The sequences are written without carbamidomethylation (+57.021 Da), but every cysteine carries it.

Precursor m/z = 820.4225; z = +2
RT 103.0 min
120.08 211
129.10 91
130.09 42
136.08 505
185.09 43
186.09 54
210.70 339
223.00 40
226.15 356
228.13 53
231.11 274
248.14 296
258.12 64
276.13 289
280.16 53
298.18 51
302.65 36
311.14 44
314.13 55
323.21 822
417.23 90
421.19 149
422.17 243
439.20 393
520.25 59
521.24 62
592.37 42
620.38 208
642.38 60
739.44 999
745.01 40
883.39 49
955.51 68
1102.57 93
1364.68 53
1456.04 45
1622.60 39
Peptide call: QFYVFSEPPKPSIT [99%]
Molecular formula: C79H114N16O22
Calculated mass: 1638.8294 Da
Explained intensity: 82%
Observed mass: 1638.830 Da
Peak annotations: imm F at 120.08, imm Y at 136.08, internal PS at 185.09, internal PK at 226.15, a2 at 248.14, b2-H2O at 258.12, b2 at 276.13, internal PSI-H2O at 280.16, internal PSI at 298.18, internal FY at 311.14, internal SEP at 314.13, internal PPK at 323.21, y4 at 417.23, b3-H2O at 421.19, b3-NH3 at 422.17, b3 at 439.20, b4-H2O at 520.25, b4-NH3 at 521.24, internal PPKPSI at 620.38, y6 at 642.38, y7 at 739.44, b7-H2O at 883.39, y9 at 955.51, y10 at 1102.57

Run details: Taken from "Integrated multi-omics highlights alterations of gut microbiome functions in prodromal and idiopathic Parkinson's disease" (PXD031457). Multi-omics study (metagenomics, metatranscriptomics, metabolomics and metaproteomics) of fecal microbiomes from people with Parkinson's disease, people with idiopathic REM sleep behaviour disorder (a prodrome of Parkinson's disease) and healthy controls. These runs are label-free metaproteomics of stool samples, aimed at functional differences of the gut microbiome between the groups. The sample: organism: human gut metagenome; material: feces. Enzyme: trypsin. Instrument used: Q Exactive HF.